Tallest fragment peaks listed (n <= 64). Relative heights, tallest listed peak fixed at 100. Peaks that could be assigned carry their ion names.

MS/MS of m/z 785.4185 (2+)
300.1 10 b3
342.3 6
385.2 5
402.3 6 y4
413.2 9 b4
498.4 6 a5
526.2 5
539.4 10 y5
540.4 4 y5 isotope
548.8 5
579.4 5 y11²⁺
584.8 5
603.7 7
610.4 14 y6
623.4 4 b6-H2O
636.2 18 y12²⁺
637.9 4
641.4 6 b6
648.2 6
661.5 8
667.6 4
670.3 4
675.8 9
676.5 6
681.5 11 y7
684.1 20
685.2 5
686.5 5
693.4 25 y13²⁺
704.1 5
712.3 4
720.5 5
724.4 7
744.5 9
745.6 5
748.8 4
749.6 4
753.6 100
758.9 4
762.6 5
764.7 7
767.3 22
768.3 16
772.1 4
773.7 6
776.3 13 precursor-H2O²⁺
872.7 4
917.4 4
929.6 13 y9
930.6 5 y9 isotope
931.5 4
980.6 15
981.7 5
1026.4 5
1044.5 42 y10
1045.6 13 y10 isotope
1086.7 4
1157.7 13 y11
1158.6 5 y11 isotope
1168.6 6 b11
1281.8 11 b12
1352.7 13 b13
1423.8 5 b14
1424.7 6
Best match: AIDLIDM(+15.99)TAAHLAAK
ID confidence: 99%
Other possibilities: none
PTMs: oxidation on M7
Calculated mass: 1568.8232 Da
Precursor error: -0.5 ppm

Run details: Proteins were cut into peptides with trypsin. The spectra come from LTQ Orbitrap Velos, and fragmentation was by CID. Fragment m/z values are accurate only to about 0.5.